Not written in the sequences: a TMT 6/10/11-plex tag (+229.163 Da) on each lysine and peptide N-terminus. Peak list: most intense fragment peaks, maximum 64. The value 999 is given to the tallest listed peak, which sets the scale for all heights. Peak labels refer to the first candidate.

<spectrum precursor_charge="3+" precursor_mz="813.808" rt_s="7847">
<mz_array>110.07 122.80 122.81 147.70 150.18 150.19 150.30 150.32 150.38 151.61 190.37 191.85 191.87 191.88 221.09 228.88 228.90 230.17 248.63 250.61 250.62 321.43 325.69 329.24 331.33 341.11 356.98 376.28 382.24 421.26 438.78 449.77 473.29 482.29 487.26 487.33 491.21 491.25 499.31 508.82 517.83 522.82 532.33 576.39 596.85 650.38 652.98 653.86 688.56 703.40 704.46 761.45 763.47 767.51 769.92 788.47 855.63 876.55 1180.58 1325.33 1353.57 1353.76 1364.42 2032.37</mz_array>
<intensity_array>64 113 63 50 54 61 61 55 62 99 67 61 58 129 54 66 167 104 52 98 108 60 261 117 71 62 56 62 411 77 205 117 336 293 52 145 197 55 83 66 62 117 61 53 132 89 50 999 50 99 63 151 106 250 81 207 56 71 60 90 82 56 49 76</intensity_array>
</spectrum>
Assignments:
  376.28 y1
  576.39 y3
  788.47 y5
  329.24 b1
  704.46 b4
  421.26 b5^2+
  449.77 b6^2+
  499.31 b7^2+
  769.92 b12^2+
  110.07 imm(H)
  230.17 cleaved tag
Hits:
* VVYIHGVPDSLELPDTVK (fairly confident, 90%)
Chemical formula: C107[13C]8H185N23[15N]2O32; Monoisotopic mass: 2438.3827 Da; Share of listed intensity explained: 14%; Bonds covered: 9 of 17

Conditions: The sample comes from Lacticaseibacillus rhamnosus. Conditions of this sample: strain: BS-Pro-8 (KCTC 15876BP); material: bacterial vesicles (extracellular vesicles and cell-derived vesicles, pooled); method: TMT 6-plex, nano-LC C18, Orbitrap Exploris 480; tmt channels: extracellular vesicles and cell-derived vesicles. The sample was digested using trypsin. MS2 fragmentation method: HCD.